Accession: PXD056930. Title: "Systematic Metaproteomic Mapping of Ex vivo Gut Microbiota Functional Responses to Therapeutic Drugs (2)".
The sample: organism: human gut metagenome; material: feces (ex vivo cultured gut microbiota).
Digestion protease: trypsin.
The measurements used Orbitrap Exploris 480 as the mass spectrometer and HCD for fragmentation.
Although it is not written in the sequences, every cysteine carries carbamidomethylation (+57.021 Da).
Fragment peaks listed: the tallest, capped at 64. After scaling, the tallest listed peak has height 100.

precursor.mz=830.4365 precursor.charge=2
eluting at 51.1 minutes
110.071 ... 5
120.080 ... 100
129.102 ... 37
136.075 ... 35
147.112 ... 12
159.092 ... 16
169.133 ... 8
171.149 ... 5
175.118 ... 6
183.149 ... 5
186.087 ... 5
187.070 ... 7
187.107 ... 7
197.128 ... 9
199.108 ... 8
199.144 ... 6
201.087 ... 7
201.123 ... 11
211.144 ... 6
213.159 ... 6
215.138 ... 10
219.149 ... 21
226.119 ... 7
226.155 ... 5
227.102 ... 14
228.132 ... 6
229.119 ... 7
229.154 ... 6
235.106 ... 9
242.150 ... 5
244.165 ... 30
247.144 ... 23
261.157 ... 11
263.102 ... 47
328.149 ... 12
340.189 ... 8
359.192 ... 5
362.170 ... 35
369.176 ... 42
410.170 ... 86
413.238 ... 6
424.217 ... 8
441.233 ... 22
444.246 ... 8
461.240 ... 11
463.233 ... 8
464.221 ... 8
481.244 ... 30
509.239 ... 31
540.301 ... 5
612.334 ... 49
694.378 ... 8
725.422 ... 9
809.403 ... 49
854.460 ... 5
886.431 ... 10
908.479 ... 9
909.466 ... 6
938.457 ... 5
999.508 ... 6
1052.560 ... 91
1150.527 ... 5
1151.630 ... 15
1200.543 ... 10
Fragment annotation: y1 +K 147.112, y2 +P 244.165, y3 +D 359.192, y6 +PGV 612.334, y7 +L 725.422, y8 +E 854.460, y10 +PT 1052.560, y11 +V 1151.630, b2 +FD 263.102, b3 +F 410.170, b4 +V 509.239, y1-H2O 129.102, y2-H2O 226.155, y4-NH3 441.233, a2 235.106, a4 481.244, int. VP-CO 169.133, int. VV-CO 171.149, int. LP-CO 183.149, int. VP 197.128, int. PT 199.108, int. VV 199.144, int. LP 211.144, int. FV-CO 219.149, int. FV 247.144, int. PTE 328.149, int. ELP 340.189, int. DFV 362.170, int. PGVD 369.176, int. DFVV 461.240, immonium F 120.080
Match: FDFVVPTELPGVDPK
Match confidence: very strong, 99%
PTMs: none
Share of listed intensity explained: 71%
Cleavages seen: 10 of 14
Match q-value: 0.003
Measured neutral mass: 1658.858 Da
Order not fixed by the main ion series: F1-D2, P6-T7, P10-V12